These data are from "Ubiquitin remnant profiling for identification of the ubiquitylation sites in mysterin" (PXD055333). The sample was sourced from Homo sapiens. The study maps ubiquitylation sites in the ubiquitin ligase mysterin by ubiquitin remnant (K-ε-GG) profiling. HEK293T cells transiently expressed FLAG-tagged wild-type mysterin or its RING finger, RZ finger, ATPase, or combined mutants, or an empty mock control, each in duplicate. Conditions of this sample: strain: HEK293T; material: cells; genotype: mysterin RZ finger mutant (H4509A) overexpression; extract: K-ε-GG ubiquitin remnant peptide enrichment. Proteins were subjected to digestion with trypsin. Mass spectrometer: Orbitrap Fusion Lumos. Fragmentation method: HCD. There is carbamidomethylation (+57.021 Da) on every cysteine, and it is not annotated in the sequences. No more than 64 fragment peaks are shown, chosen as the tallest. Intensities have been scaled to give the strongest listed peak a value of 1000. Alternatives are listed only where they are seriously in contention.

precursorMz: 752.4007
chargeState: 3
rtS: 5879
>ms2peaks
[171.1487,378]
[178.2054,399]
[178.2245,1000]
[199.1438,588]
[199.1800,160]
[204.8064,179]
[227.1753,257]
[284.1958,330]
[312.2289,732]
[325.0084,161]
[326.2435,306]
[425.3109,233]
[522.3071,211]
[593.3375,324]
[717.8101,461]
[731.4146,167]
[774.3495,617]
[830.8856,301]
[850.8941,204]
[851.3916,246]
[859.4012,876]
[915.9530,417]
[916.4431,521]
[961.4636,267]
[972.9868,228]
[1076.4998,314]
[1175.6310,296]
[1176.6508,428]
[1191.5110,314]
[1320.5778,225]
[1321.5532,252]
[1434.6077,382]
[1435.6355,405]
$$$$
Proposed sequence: VVLLLGLLNEDDACHASFLR, probability 99%
Modified residues: only the fixed ones
Explained intensity: 67%
Bonds covered: 13 of 19
Source protein: E3 ubiquitin-protein ligase RNF213 (RNF213, Q63HN8)
Neutral mass: 2254.180 Da
Order not shown by the fragments: A13-H15, S17-R20
Peak labels:
mz,ion
171.1487,a2
199.1438,b2
199.1800,internal LL-CO
227.1753,internal LL
284.1958,internal LLG
312.2289,b3
326.2435,internal VLL
425.3109,b4
522.3071,y4
593.3375,y5
717.8101,y12 2+
774.3495,y13 2+
830.8856,y14 2+
850.8941,y15-NH3 2+
851.3916,y15-NH3 2+ isotope
859.4012,y15 2+
915.9530,y16 2+
961.4636,y8
1076.4998,y9
1191.5110,y10
1320.5778,y11
1434.6077,y12